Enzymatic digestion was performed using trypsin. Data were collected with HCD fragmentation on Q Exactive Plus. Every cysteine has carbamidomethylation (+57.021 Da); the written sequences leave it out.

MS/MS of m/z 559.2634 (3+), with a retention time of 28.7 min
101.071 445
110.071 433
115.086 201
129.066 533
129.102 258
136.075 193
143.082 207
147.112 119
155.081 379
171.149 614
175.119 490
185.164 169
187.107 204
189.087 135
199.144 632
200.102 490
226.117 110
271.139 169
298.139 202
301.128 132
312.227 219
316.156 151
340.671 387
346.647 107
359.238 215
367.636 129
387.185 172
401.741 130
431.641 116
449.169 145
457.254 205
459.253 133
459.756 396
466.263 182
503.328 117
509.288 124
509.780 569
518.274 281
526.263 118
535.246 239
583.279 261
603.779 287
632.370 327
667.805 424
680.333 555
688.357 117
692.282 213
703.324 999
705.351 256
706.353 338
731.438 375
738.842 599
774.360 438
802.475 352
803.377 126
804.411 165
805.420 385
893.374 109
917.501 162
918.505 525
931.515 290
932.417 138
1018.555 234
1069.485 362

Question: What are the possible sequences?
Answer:
- GAAAAGAHHEDDVDALR	99%

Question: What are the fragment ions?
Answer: y13(2+) (703.324) | y14(2+) (738.842) | b2 (129.066) | y1 (175.119) | b3 (200.102) | a2 (101.071) | y15(2+) (774.360) | imm(H) (110.071) | y12(2+) (667.805) | y9 (1069.485) | y10(2+) (603.779) | y9(2+) (535.246) | y3 (359.238) | b4 (271.139) | y8 (932.417) | y7 (803.377) | y6 (688.357)

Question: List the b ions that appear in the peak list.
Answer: b2, b3 and b4.

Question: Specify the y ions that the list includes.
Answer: y1, y3, y6, y7, y8, y9, y10, y12, y13, y14 and y15.

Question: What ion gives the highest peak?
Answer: m/z 703.324 is identified as y13(2+), representing the last 13 residues (AGAHHEDDVDALR), charge 2+.